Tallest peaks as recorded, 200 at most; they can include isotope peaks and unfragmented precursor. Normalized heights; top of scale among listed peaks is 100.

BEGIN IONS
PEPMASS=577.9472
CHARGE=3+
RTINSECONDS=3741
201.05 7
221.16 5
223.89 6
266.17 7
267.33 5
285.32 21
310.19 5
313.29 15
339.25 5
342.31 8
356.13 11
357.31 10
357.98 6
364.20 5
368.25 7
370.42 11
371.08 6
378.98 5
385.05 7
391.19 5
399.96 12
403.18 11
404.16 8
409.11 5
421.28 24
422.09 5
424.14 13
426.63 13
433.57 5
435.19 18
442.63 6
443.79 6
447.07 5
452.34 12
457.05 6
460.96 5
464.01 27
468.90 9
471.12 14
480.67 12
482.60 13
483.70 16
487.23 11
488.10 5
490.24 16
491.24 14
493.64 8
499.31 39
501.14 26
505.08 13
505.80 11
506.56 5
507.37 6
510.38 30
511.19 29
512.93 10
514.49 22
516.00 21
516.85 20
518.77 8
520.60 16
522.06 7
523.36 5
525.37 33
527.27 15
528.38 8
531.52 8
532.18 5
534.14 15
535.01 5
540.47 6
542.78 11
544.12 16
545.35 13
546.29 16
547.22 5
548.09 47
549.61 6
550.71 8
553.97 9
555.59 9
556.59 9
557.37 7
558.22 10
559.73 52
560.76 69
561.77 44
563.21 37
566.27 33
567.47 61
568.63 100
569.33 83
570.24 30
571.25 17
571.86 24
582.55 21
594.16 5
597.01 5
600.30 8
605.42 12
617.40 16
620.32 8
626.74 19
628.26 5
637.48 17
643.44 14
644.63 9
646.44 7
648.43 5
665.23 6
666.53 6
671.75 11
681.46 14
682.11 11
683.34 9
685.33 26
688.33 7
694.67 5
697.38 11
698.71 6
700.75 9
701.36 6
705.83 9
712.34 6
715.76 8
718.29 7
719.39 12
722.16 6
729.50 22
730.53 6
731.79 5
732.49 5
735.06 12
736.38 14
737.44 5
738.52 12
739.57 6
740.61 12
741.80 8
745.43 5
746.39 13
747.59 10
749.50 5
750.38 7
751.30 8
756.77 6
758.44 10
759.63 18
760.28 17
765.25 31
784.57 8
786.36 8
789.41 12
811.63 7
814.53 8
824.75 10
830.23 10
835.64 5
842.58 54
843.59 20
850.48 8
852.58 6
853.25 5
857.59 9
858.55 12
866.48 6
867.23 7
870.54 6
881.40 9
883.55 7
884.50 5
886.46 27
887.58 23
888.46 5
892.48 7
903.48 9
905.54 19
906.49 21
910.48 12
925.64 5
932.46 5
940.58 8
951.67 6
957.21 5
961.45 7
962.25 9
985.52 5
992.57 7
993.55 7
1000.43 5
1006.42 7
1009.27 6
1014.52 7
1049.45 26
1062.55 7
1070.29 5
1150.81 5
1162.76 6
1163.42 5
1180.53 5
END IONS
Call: AGLEQGSDAGYLAESQK[Label:13C(6)15N(2)] 85% or another sequence or form 15%
Mods: a heavy SILAC label on K17 | Molecular formula: C66[13C]6H114N18[15N]2O29 | Monoisotopic mass: 1730.8203 Da | Share of listed intensity explained: 8% | Bonds covered: 7 of 16 | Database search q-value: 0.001 | Source protein: Trifunctional enzyme subunit alpha, mitochondrial (Hadha, Q8BMS1) | Position in protein: 310-326
Marked peaks: 903.48 -> y_8, 452.34 -> y_8²⁺, 681.46 -> y_13²⁺, 643.44 -> b_7, 758.44 -> b_8 +D, 886.46 -> b_10 +AG, 1049.45 -> b_11 +Y, 525.37 -> b_11²⁺, 789.41 -> b_16²⁺, 499.31 -> y_4 or b_5, 617.40 -> y_12²⁺ or b_13²⁺

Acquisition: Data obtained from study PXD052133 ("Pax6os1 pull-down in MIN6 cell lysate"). This one is from Mus musculus. The protease used was trypsin. Instrument and fragmentation method: Orbitrap Fusion, CID. Fragment tolerance: 0.5 m/z.